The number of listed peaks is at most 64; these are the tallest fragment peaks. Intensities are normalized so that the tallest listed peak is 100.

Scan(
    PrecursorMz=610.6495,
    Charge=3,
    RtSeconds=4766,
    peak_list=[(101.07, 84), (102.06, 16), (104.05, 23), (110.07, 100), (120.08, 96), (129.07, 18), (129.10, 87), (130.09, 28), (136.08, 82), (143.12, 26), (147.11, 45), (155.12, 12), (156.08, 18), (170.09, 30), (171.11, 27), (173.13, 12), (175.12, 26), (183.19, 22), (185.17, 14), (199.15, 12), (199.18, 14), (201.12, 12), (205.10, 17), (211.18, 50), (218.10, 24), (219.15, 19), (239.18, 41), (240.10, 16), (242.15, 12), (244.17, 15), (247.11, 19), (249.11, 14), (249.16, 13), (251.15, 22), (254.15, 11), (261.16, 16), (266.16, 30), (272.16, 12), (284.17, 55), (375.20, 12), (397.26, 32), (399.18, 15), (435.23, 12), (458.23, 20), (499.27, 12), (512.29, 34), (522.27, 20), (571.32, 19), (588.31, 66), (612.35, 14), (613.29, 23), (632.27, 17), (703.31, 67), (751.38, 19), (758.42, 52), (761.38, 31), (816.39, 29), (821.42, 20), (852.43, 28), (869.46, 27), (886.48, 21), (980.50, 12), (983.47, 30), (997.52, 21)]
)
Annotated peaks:
- y1 +K, 147.11
- y2 +H, 284.17
- y3 +L, 397.26
- y4 +D, 512.29
- y6 +FV, 758.42
- y7 +Q, 886.48
- b5, 632.27
- b6 +A, 703.31
- b7 +L, 816.39
- y1-18, 129.10
- y1-17, 130.09
- y2-18, 266.16
- y7-17, 869.46
- y7-17(2+), 435.23
- y8-17, 997.52
- a2, 218.10
- int. QFV, 375.20
- int. KEEA, 458.23
- imm Q, 101.07
- imm E, 102.06
- imm M, 104.05
- imm H, 110.07
- imm F, 120.08
Rank 1: NMKEEALQQFVDLHK
Match probability: 99%
PTMs: none; Chemical formula: C80H128N22O25S; Error: +6.8 ppm; Backbone bonds with an ion: 9 of 14; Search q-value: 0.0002; From protein: Fma1p (FMA1, A0A1D8PDA4); Stretches of unproven order: N1-E5, F10-V11

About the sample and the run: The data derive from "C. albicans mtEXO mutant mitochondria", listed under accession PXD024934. The sample derives from Candida albicans. The sample: material: isolated mitochondria; extract: FASP trypsin digest. Digestion protease: trypsin. The fragmentation method was HCD, and the measurements were made on LTQ Orbitrap Elite.